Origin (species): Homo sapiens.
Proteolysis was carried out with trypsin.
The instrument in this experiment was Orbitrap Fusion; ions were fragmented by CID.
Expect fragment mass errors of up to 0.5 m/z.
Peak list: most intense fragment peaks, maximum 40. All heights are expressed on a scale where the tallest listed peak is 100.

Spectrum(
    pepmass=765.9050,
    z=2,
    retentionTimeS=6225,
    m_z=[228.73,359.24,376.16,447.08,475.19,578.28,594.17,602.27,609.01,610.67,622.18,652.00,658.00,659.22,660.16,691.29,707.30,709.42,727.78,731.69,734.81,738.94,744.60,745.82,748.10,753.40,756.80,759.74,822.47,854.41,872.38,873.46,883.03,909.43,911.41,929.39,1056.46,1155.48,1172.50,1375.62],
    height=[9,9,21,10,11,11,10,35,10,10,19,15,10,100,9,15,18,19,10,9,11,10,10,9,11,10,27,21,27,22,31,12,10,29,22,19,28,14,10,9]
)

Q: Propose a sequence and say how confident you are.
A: VEFVFSYGPEK(tmt)
Confidence in the match: 99%

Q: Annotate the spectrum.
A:
m/z 602.27: y3
m/z 659.22: y4
m/z 822.47: y5
m/z 909.43: y6
m/z 1056.46: y7
m/z 578.28: y8^2
m/z 652.00: y9^2
m/z 475.19: b4
m/z 622.18: b5
m/z 709.42: b6
m/z 872.38: b7
m/z 929.39: b8
m/z 359.24: y1-NH3
m/z 707.30: y10-H2O^2
m/z 691.29: b6-H2O
m/z 854.41: b7-H2O
m/z 911.41: b8-H2O
m/z 376.16: b3 or y1
m/z 1155.48: b10 or y8
m/z 756.80: prec-H2O^2
m/z 660.16: y4 isotope
m/z 873.46: b7 isotope

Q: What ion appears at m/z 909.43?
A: The peak at m/z 909.43 comes from y6, that is, the last 6 residues (SYGPEK), charge 1+.

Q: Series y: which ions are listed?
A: y3, y4, y5, y6, y7, y8 and y9.

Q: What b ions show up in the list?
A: b4, b5, b6, b7 and b8.

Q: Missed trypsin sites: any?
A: Count: 0.